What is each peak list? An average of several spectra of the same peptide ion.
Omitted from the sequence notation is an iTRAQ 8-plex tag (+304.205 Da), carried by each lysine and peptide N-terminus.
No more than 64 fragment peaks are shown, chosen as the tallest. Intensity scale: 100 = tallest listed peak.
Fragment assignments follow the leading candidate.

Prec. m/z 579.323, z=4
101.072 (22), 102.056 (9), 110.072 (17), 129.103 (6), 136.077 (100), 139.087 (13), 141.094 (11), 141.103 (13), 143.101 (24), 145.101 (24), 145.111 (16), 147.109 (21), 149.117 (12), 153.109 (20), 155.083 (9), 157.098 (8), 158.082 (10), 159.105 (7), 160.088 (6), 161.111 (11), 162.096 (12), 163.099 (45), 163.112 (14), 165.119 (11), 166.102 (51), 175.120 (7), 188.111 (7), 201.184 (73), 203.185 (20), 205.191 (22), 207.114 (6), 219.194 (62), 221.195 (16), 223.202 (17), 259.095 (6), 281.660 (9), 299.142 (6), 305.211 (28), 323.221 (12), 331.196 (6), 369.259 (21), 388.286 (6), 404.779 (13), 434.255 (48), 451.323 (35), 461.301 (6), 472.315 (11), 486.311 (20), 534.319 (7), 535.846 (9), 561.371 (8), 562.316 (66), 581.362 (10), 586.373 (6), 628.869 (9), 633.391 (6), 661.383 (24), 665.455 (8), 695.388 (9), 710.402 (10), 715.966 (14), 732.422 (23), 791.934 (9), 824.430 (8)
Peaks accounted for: 451.323: y1+; 695.388: y3+; 824.430: y4+; 628.869: y5++; 710.402: y6++; 791.934: y7++; 434.255: b1+; 562.316: b2+; 661.383: b3+; 732.422: b4+; 534.319: a2+; 633.391: a3+; 101.072: imm. Q; 102.056: imm. E; 136.077: imm. Y; 305.211: tag ion
Rank 1: EQVAYYKEDEK
Match probability: 99%
Close rivals: none close
Molecular formula: C83[13C]21H164N23[15N]3O32
Theoretical neutral mass: 2313.2621 Da
Explained intensity: 35%
Protein match: Pyruvate dehydrogenase E1 component (aceE, P0AFG8)
Residues: 552-562
Order not fixed by the main ion series: D9-E10

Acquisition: The sample derives from Escherichia coli. Fragmentation technique: HCD.